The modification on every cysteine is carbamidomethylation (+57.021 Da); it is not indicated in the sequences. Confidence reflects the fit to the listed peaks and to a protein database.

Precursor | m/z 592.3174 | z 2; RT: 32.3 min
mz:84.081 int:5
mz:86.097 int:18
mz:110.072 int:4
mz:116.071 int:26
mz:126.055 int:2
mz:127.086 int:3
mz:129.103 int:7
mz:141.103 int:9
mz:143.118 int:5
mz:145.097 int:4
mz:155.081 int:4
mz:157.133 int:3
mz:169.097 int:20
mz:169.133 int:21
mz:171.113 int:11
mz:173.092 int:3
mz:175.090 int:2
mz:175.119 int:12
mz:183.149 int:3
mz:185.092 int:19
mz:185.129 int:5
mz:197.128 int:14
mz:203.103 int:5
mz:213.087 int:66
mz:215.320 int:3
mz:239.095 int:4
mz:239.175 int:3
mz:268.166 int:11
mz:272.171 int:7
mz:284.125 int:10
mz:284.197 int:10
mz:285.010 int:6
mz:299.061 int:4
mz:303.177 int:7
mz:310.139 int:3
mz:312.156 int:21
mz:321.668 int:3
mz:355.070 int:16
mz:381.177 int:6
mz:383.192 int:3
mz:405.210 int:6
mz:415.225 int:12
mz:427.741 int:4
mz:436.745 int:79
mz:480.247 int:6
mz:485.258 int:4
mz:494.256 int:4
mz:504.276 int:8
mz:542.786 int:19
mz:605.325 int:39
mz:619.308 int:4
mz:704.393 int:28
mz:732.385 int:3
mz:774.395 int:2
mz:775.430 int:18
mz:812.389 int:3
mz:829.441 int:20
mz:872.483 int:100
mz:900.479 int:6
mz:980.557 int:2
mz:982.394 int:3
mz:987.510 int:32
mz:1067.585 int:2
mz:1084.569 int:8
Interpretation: VPDPAVTVTER
How sure: very high, 99%
Mass error: -3.5 ppm; Matched intensity: 73%; Bond coverage: 9 of 10; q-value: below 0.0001; From protein: Stress-inducible protein putative adenine nucleotide-binding domain (FRAAL4243, Q0RHY8); Protein positions: 72-82; Protein's organism: Frankia alni; Order taken from the database: T9-E10
Interpreted peaks: 141.103 is int PA-CO; 143.118 is int AV-CO; 169.097 is int PA; 169.133 is a2; 171.113 is int AV; 175.119 is y1; 185.092 is int PD-CO; 197.128 is b2; 213.087 is int PD; 268.166 is int PAV; 284.125 is int DPA; 310.139 is int PDP; 312.156 is b3; 381.177 is int PDPA; 383.192 is int DPAV; 405.210 is y3; 427.741 is y8-H2O^2+; 436.745 is y8^2+; 480.247 is b5; 485.258 is y9-H2O^2+; 494.256 is y9^2+; 504.276 is y4; 542.786 is y10^2+; 605.325 is y5; 704.393 is y6; 775.430 is y7; 872.483 is y8; 987.510 is y9; 1084.569 is y10

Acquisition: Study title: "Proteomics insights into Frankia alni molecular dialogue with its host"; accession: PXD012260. The biological material was derived from Frankia alni ACN14a. Sample conditions: strain: ACN14a. Protein digestion was performed with trypsin. Instrument = Q Exactive.